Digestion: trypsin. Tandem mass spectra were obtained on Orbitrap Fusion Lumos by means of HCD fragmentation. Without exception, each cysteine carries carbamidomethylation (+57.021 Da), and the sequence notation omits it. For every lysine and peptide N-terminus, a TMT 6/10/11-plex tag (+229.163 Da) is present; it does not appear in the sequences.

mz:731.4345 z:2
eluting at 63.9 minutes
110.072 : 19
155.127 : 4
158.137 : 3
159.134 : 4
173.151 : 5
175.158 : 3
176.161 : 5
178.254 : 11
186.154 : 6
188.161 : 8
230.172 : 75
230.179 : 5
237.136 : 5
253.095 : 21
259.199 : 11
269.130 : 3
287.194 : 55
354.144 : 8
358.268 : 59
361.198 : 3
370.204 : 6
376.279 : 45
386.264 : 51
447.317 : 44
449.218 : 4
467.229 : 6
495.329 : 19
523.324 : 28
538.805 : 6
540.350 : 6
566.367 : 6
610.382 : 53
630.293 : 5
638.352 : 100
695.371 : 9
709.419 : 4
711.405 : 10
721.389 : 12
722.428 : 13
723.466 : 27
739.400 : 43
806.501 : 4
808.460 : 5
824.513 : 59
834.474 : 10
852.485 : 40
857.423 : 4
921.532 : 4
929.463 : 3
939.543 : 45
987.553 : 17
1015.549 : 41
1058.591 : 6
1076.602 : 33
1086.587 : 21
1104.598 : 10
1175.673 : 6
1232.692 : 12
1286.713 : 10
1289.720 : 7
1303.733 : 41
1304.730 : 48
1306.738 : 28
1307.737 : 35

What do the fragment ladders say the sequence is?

Precursor m/z = 731.4345, charge = 2+, neutral mass = 1460.854 Da.

y series, reading in from the C-terminus, initial value water plus a proton (19.018):
y1 376.279: +357.261 = K(+229.16)
y2 447.317: +71.038 = A
y3 610.382: +163.065 = Y
y4 723.466: +113.084 = L/I
y5 824.513: +101.047 = T
y6 939.543: +115.030 = D
y7 1076.602: +137.059 = H
y8 1175.673: +99.071 = V
From the final y ion to the full peptide (MH+): 286.19 = G with the terminal +229.16

b ladder from the N-terminus, baseline proton = 1.007:
b1 287.194: +286.187 = G with the terminal +229.16
b2 386.264: +99.070 = V
b3 523.324: +137.060 = H
b4 638.352: +115.028 = D
b5 739.400: +101.048 = T
b6 852.485: +113.085 = L/I
b7 1015.549: +163.064 = Y
b8 1086.587: +71.038 = A
From: last b ion; to: whole peptide (MH+ - H2O); difference: 357.26 = K(+229.16)

The assignment is GVHDTLYAK, and calculation gives its mass as 1460.839 Da. The mass differences alone cannot distinguish L from I.

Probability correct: 99%
Interpreted peaks: 110.072 -> Imm-H | 230.172 -> intact tag | 237.136 -> internal VH | 253.095 -> internal HD | 259.199 -> a1+ | 287.194 -> b1+ | 354.144 -> internal HDT | 358.268 -> a2+ | 361.198 -> b5-H2O++ | 370.204 -> b5++ | 376.279 -> y1+ | 386.264 -> b2+ | 447.317 -> y2+ | 467.229 -> internal HDTL | 495.329 -> a3+ | 523.324 -> b3+ | 538.805 -> y7++ | 610.382 -> y3+ | 638.352 -> b4+ | 711.405 -> a5+ | 721.389 -> b5-H2O+ | 722.428 -> precursor-H2O++ | 723.466 -> y4+ | 739.400 -> b5+ | 806.501 -> y5-H2O+ | 824.513 -> y5+ | 834.474 -> b6-H2O+ | 852.485 -> b6+ | 921.532 -> y6-H2O+ | 939.543 -> y6+ | 987.553 -> a7+ | 1015.549 -> b7+ | 1058.591 -> y7-H2O+ | 1076.602 -> y7+ | 1086.587 -> b8+ | 1175.673 -> y8+